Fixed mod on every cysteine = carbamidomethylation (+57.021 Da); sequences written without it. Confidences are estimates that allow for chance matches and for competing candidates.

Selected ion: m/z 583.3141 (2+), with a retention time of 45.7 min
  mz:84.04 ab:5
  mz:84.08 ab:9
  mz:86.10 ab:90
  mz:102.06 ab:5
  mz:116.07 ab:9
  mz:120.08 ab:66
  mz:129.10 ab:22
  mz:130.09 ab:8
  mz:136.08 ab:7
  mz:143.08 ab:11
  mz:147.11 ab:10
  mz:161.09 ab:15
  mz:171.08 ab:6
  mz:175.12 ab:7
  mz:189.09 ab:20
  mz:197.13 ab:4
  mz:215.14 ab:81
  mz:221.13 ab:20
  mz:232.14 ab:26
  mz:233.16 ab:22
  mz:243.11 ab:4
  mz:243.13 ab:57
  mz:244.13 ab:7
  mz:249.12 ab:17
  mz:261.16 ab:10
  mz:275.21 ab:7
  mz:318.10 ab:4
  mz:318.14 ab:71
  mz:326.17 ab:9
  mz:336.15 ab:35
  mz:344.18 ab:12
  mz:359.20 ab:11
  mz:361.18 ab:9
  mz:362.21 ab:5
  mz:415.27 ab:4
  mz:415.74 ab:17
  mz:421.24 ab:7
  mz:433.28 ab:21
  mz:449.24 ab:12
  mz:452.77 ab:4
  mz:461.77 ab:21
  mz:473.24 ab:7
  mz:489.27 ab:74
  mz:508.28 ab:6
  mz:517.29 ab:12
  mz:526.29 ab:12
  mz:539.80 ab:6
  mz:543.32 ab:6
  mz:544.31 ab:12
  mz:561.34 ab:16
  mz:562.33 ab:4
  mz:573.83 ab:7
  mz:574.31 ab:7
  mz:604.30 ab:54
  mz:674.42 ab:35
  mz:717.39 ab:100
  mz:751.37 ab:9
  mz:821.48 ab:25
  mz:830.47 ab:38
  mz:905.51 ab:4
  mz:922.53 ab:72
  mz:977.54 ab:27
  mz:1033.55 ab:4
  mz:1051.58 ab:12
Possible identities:
1) STFIIDKEGR: 99%
PTMs: none
Calculated mass: 1164.6139 Da
Bond coverage: 9 of 9
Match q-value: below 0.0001
Protein match: thioredoxin-dependent peroxiredoxin (BATR1942_01935, A0ABM5LUJ2)
Peak identities:
y1+: 175.12
y2+: 232.14
y3+: 361.18
y4+: 489.27
y5+: 604.30
y6+: 717.39
y6++: 359.20
y7+: 830.47
y7++: 415.74
y8+: 977.54
y9++: 539.80
b2+: 189.09
b3+: 336.15
b4+: 449.24
b2-H2O+: 171.08
b3-H2O+: 318.14
b5-H2O+: 544.31
a2+: 161.09
a4+: 421.24
parent-H2O++: 574.31
internal-TF-CO: 221.13
internal-FI-CO: 233.16
internal-TF: 249.12
internal-FI: 261.16
internal-TFI: 362.21
imm(E-H2O): 84.04
imm(K-NH3): 84.08
imm(L/I): 86.10
imm(E): 102.06
imm(F): 120.08
Probable co-eluting peptide: LETFLQGTKK (2+), giving y1+ 147.11, b2+ 243.13, y2+ 275.21, b3+ 344.18, y4+ 433.28, y5+ 561.34, y6+ 674.42, y7+ 821.48, y8+ 922.53, y9+ 1051.58

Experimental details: The sample analysed here came from Bacillus atrophaeus ATCC 9372. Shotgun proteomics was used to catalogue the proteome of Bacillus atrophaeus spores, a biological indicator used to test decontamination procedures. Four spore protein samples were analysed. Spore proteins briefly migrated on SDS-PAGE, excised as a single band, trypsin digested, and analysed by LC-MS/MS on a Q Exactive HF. Sample details: strain: ATCC 9372; material: spores; extract: SDS-PAGE single band, trypsin digest. Digested with trypsin. Analysis was carried out on Q Exactive HF.